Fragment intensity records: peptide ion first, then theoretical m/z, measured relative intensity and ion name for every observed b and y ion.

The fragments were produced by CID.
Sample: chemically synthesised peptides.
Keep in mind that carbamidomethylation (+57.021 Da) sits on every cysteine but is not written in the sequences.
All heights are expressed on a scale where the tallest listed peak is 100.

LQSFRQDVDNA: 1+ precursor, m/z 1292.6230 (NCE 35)
632.352 ... 4 b5
760.410 ... 2 b6
875.437 ... 28 b7
964.448 ... 1 y8
974.505 ... 4 b8
1051.480 ... 2 y9
1089.532 ... 100 b9
1203.575 ... 6 b10